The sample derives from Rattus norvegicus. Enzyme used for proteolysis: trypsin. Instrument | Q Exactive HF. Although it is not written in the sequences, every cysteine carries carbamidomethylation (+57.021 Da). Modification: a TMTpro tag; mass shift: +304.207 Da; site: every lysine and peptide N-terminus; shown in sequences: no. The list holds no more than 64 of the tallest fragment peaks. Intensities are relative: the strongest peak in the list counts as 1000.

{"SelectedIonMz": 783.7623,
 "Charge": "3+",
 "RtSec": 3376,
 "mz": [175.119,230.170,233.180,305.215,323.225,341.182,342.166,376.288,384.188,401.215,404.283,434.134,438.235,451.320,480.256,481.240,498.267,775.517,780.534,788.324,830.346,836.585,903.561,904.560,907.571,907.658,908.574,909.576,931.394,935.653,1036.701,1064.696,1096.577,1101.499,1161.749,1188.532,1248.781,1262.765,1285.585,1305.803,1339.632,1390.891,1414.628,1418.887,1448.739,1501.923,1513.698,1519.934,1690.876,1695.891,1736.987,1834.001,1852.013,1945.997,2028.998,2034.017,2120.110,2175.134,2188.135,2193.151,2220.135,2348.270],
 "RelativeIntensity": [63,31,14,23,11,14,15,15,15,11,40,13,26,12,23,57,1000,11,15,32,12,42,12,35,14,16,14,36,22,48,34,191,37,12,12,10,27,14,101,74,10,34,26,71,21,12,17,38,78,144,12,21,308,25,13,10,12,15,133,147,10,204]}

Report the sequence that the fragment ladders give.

Neutral precursor mass: 2348.265 Da, from m/z 783.7623 at charge 3+.

y ions: C-terminus first, starting mass water plus a proton (19.018):
y1 175.119: +156.101 = R
y3 401.215: +226.096 = a gap that fits E + P (order open)
y4 498.267: +97.052 = P
y? 830.346: +332.079 = a gap (residues unknown)
y? 931.394: +101.048 = T
y? 1101.499: +170.105 = a gap that fits A + V, or G + L/I (order open)
y? 1188.532: +87.033 = S
y? 1285.585: +97.053 = P
y? 1414.628: +129.043 = E
y? 1513.698: +99.070 = V
y? 1945.997: +432.299 = K(+304.21)
Gap between the last y ion and the whole peptide (MH+): 403.28 = V with the terminal +304.21

For the b series, read from the N-terminus and start from a proton (1.007):
b1 404.283: +403.276 = V with the terminal +304.21
b2 836.585: +432.302 = K(+304.21)
b3 935.653: +99.068 = V
b4 1064.696: +129.043 = E
b5 1161.749: +97.053 = P
b6 1248.781: +87.032 = S
b7 1305.803: +57.022 = G
b8 1418.887: +113.084 = L/I
b9 1519.934: +101.047 = T
b11 1736.987: +217.053 = a gap that fits C(+57.02) + G (order open)
b12 1852.013: +115.026 = D

These singly charged ions give only part of the sequence: VKVEPSGLT[217.053 Da]DP[226.096 Da]R. L is written for L/I.

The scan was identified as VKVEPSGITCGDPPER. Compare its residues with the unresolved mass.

Gap 217.053 -> C(cam)G (217.052)
Gap 226.096 -> PE (226.095)
The peptide's calculated mass is 2348.266 Da.

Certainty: confident
Peak labels: y1+ = 175.12, intact tag = 305.22, a1+ = 376.29, y3-NH3+ = 384.19, y3+ = 401.22, b1+ = 404.28, internal-TCGD = 434.13, y4-H2O+ = 480.26, y4-NH3+ = 481.24, y4+ = 498.27, y7+ = 830.35, b2+ = 836.59, a3+ = 907.66, y8+ = 931.39, b3+ = 935.65, a4+ = 1036.70, b4+ = 1064.70, y10+ = 1101.50, b5+ = 1161.75, y11+ = 1188.53, b6+ = 1248.78, y12+ = 1285.59, b7+ = 1305.80, a8+ = 1390.89, y13+ = 1414.63, b8+ = 1418.89, b9-H2O+ = 1501.92, y14+ = 1513.70, b9+ = 1519.93, b11+ = 1736.99, b12-H2O+ = 1834.00, b12+ = 1852.01, y15+ = 1946.00